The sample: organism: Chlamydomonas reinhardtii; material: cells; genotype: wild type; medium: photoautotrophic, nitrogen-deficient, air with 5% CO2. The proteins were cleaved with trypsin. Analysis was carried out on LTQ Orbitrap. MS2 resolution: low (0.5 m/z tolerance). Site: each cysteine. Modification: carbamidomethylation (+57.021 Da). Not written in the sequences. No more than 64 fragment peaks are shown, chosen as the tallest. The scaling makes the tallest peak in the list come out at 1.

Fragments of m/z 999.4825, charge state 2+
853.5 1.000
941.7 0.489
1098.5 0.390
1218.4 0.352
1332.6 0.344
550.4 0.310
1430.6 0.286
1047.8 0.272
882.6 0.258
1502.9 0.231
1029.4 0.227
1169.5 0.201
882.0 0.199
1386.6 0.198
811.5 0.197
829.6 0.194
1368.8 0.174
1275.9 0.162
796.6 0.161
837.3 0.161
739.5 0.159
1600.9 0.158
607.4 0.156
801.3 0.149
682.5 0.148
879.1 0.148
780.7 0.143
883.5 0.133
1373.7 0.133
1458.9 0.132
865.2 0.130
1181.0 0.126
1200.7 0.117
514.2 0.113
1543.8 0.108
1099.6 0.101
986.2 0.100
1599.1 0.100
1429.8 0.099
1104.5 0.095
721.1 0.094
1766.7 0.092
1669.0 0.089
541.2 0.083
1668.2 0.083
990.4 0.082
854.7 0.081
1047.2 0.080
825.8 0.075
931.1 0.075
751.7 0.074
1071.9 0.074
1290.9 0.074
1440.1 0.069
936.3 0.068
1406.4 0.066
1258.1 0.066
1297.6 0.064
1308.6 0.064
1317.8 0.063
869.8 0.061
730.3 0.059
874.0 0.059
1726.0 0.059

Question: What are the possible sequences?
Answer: GLAGVGLGGFAFGGGPAAS(+79.97)AAGR (confidence 99%)

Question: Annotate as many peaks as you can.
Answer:
| m/z | ion |
|---|---|
| 853.5 | y11-H3PO4 |
| 1098.5 | y12 |
| 1218.4 | y14-H3PO4 or b15 |
| 1332.6 | y16-H3PO4 |
| 1430.6 | y16 |
| 1047.8 | b12 |
| 882.6 | b11-H2O |
| 1502.9 | y18-H3PO4 |
| 1169.5 | y13 |
| 1386.6 | b17 |
| 811.5 | b10-H2O |
| 829.6 | b10 |
| 1368.8 | b17-H2O |
| 796.6 | y10-H3PO4 |
| 837.3 | y9 |
| 739.5 | y9-H3PO4 |
| 1600.9 | y18 |
| 607.4 | b8-H2O |
| 682.5 | b9 or y8-H3PO4 |
| 879.1 | y20++ |
| 883.5 | b11-H2O M+1 |
| 1373.7 | y15 |
| 1200.7 | b15-H2O |
| 514.2 | y6-H3PO4 |
| 1543.8 | y17 |
| 1099.6 | y12 M+1 |
| 1429.8 | a18 |
| 1104.5 | b13 |
| 1766.7 | b21 |
| 1669.0 | b21-H3PO4 |
| 541.2 | y5 |
| 990.4 | precursor-H2O++ |
| 854.7 | y11-H3PO4 M+1 |
| 1297.6 | b16-H2O |
| 1726.0 | b22-H3PO4 |

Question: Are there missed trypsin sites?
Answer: Zero missed sites.